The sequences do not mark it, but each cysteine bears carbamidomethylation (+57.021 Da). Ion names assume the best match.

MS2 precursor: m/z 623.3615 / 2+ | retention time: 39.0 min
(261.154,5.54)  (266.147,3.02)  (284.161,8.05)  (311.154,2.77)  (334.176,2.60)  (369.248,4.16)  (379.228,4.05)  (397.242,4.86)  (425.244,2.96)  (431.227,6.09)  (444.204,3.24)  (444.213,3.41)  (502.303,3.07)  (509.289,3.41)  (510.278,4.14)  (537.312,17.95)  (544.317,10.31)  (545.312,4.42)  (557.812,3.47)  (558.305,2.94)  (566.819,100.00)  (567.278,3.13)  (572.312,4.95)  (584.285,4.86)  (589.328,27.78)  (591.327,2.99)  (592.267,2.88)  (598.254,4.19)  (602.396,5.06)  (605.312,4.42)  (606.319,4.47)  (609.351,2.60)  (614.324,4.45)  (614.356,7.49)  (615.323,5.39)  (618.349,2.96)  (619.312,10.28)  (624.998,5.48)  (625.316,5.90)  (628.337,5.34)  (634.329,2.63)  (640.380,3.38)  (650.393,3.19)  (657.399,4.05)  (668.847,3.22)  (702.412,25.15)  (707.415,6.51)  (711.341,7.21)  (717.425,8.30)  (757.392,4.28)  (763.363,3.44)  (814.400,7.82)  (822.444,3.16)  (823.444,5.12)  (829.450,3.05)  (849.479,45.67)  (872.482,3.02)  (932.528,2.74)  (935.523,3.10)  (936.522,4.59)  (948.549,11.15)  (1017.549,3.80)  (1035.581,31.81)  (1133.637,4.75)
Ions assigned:
261.154 → y(2)+
589.328 → y(5)+
702.412 → y(6)+
849.479 → y(7)+
425.244 → y(7)++
948.549 → y(8)+
1035.581 → y(9)+
566.819 → y(10)++
397.242 → b(4)+
544.317 → b(5)+
657.399 → b(6)+
872.482 → b(8)+
509.289 → y(9)-H2O++
557.812 → y(10)-H2O++
558.305 → y(10)-NH3++
379.228 → b(4)-H2O+
369.248 → a(4)+
614.356 → parent-H2O++
266.147 → internal-PSV-H2O
284.161 → internal-PSV
334.176 → internal-SVF
431.227 → internal-PSVF
Suggested sequence: LPSVFLSQLNK
Posterior probability: 99%
Elemental formula: C58H96N14O16; Share of listed intensity explained: 62%; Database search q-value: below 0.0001

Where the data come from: Sample from Flavobacterium sp. F52. Sample details: material: whole cells; medium: minimal A medium with glucose. Enzyme used for proteolysis: trypsin. The data come from Orbitrap Fusion.